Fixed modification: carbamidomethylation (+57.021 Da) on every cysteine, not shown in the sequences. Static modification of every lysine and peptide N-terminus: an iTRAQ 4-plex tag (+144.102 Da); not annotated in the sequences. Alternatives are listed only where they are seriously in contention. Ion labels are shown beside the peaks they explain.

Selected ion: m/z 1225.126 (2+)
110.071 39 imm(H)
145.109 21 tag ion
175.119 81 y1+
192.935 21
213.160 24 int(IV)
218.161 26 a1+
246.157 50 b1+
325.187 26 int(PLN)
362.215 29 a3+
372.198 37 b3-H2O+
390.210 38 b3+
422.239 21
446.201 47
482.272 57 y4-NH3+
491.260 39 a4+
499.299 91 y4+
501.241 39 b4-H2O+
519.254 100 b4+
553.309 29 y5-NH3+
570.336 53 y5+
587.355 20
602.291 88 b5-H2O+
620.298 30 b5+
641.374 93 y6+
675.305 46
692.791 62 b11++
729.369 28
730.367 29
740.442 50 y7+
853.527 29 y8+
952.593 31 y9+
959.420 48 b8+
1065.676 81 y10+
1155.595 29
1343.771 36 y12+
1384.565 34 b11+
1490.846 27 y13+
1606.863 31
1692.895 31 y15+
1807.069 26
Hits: {"TGSETHSDFYDIVLVAAPLNR": 0.99}
Molecular formula: C106[13C]3H169N28[15N]O35 | Backbone bonds with an ion: 15 of 20 | Source protein: Prenylcysteine oxidase 1 (Pcyox1, Q9CQF9) | Taxon: Mus musculus | Measured neutral mass: 2448.237 Da

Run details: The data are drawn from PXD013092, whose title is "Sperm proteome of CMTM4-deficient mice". Sample origin: Mus musculus. The peptides come from proteins digested with trypsin. MS used: Q Exactive.